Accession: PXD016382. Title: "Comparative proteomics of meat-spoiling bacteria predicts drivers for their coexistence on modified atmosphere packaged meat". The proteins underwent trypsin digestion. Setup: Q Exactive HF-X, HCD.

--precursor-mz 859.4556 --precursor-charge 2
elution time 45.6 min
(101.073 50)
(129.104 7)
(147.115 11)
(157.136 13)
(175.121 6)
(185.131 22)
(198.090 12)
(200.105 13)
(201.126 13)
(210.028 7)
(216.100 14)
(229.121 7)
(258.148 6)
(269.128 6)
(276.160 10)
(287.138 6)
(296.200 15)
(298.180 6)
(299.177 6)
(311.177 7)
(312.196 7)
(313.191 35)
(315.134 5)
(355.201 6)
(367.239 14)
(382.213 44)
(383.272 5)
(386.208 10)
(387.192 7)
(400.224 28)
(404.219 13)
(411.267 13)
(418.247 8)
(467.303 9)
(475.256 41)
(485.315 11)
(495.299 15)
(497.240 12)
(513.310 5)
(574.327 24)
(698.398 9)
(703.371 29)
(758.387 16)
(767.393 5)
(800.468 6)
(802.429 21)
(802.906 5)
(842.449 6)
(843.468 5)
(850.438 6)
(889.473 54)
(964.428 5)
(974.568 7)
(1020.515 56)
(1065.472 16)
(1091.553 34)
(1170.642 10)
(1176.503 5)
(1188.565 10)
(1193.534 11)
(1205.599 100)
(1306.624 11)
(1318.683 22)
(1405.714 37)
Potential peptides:
#1 LAQSINAMSVEVAQEK (confidence 0.99)
Theoretical neutral mass: 1716.8716 Da; Precursor error: +14.6 ppm; Share of listed intensity explained: 78%; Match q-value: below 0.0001; Measured neutral mass: 1716.897 Da; Stretches of unproven order: S9-V10
Annotation: 147.12 y1; 276.16 y2; 404.22 y3; 475.26 y4; 574.33 y5; 703.37 y6; 889.47 y8; 1020.52 y9; 1091.55 y10; 1205.60 y11; 1318.68 y12; 1405.71 y13; 767.39 y14++; 802.91 y15++; 185.13 b2; 313.19 b3; 400.22 b4; 513.31 b5; 698.40 b7; 129.10 y1-H2O; 258.15 y2-H2O; 386.21 y3-H2O; 387.19 y3-NH3; 1188.57 y11-NH3; 758.39 y14-H2O++; 382.21 b4-H2O; 495.30 b5-H2O; 157.14 a2; 485.32 a5; 198.09 int. QS-H2O; 200.11 int. AQ; 201.13 int. SI; 216.10 int. QS; 229.12 int. VE; 269.13 int. AQS-H2O; 287.14 int. AQS; 299.18 int. INA; 101.07 imm. Q